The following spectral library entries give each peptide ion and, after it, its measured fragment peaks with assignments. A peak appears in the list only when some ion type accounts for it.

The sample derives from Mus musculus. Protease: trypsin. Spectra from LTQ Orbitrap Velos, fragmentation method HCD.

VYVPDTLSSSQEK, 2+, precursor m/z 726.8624
102.056: 3 [Imm-E]
129.103: 18 [y1-H2O]
130.086: 5 [y1-NH3]
136.076: 38 [Imm-Y]
147.113: 5 [y1]
185.093: 5 [int. PD-CO]
198.087: 2 [int. SQ-H2O]
213.087: 11 [int. PD]
215.141: 2 [int. TL]
216.098: 31 [int. SQ]
235.144: 84 [a2]
263.139: 100 [b2]
276.158: 2 [y2]
296.124: 3 [int. PDT-H2O]
314.135: 9 [int. PDT]
427.217: 3 [int. PDTL]
491.248: 8 [y4]
537.260: 5 [y10-H2O 2+]
546.266: 18 [y10 2+]
578.277: 7 [y5]
595.802: 2 [y11 2+]
665.310: 22 [y6]
778.396: 7 [y7]
879.445: 14 [y8]
994.467: 9 [y9]
1073.508: 2 [y10-H2O]
1091.522: 60 [y10]
1190.588: 6 [y11]
Certainty: 0.99

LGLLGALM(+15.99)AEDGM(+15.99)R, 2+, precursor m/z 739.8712
143.118: 10 [a2]
171.113: 18 [b2]
175.119: 14 [y1]
242.150: 31 [int. LGA]
284.197: 100 [b3]
315.178: 34 [y3-CH4SO]
341.218: 12 [int. GLLG]
497.344: 16 [a6]
525.334: 13 [b6]
630.279: 16 [y6-CH4SO]
694.276: 27 [y6]
777.318: 42 [y7-CH4SO]
841.313: 12 [y7]
890.405: 15 [y8-CH4SO]
1018.459: 71 [y10-CH4SO]
1082.458: 33 [y10]
1131.542: 14 [y11-CH4SO]
Certainty: 0.99